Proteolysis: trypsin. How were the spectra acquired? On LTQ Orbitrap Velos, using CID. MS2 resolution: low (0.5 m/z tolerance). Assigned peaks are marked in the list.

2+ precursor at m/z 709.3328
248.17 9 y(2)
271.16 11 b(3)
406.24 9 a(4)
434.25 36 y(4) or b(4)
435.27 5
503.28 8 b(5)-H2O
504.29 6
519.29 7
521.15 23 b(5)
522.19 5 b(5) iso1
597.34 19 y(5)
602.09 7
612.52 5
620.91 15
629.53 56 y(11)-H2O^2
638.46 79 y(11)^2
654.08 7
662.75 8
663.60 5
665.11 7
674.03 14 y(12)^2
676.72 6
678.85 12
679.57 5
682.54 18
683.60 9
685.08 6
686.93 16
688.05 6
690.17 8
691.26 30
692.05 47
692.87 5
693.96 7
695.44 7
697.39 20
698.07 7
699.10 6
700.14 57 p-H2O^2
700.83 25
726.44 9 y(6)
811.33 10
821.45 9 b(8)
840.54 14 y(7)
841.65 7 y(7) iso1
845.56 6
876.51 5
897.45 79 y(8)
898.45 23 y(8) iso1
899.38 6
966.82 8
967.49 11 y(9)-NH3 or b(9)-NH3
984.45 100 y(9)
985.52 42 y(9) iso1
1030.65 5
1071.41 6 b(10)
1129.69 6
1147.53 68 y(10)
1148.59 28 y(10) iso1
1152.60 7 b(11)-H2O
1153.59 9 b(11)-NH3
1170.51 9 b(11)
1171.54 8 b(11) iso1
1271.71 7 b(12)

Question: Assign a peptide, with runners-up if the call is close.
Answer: AAQYSGNEYSVTK (99%)

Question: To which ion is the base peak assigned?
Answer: The ion at m/z 984.45 is y(9), corresponding to the last 9 residues (SGNEYSVTK), charge 1+.

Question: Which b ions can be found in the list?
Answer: b3, b5, b8, b10, b11 and b12.